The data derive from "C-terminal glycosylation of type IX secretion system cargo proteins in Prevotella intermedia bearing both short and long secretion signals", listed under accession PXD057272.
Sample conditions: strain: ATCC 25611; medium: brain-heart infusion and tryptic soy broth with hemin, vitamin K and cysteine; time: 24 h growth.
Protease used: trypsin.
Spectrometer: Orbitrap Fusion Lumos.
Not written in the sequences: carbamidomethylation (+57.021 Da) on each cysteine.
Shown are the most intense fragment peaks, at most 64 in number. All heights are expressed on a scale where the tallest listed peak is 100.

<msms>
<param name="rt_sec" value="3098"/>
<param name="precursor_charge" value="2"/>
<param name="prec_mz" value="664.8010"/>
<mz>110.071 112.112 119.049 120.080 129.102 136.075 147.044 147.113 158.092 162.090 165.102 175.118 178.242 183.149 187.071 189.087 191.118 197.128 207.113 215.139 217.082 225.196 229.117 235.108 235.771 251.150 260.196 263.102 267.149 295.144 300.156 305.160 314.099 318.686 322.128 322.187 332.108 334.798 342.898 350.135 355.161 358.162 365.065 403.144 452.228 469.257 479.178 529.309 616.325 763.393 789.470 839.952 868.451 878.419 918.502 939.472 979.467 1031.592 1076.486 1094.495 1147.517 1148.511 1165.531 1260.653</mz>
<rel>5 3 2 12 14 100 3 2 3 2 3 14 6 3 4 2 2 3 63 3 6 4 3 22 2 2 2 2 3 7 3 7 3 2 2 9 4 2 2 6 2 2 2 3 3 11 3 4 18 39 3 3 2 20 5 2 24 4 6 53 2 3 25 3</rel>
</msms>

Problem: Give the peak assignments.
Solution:
mz,ion
175.118,y1 +R
322.187,y2 +F
469.257,y3 +F
616.325,y4 +F
763.393,y5 +F
878.419,y6 +D
979.467,y7 +T
1094.495,y8 +D
1165.531,y9 +A
235.108,b2 +YA
350.135,b3 +D
158.092,y1-NH3
305.160,y2-NH3
452.228,y3-NH3
1076.486,y8-H2O
1147.517,y9-H2O
1148.511,y9-NH3
207.113,a2
187.071,int(AD)
189.087,int(DT-CO)
217.082,int(DT)
263.102,int(DF)
267.149,int(FF-CO)
295.144,int(FF)
314.099,int(DTD-H2O)
332.108,int(DTD)
403.144,int(ADTD)
479.178,int(DTDF)
120.080,imm(F)
136.075,imm(Y)

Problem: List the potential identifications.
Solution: {"YADTDFFFFR": "99%"}

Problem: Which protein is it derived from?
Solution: RagB/SusD family nutrient uptake outer membrane protein (CTM46_03475, A0A2D3LMG8), residues 419 to 428; it is shared, with other genes numbering 5.

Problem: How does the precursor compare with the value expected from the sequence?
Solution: The theoretical value, m/z 664.8009, yields a relative error of +0.1 ppm.